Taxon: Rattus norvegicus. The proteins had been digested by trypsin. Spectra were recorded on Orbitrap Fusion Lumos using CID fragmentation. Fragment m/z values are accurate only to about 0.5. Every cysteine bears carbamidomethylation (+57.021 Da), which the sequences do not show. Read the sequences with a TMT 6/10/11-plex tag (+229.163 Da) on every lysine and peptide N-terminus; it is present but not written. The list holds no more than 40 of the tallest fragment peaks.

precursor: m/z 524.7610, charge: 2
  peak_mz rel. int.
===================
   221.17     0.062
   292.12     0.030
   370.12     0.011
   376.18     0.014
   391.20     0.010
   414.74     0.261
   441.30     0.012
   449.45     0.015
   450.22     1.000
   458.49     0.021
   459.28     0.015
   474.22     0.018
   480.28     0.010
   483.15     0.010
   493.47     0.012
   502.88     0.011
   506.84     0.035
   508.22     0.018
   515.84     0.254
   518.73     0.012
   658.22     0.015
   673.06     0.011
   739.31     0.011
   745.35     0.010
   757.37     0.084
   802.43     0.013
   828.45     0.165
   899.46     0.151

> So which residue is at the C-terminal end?
Methionine, i.e. M.

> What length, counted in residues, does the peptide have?
8 residues in total.

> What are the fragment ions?
y2 221.17; y3 292.12; precursor-H2O^2 515.84; b5 757.37; b6 828.45; b7 899.46

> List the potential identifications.
DEPSVAAM
Probability correct: 0.99

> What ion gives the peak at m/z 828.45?
Peak m/z 828.45 -> b6: the first 6 residues (DEPSVA), charge 1+.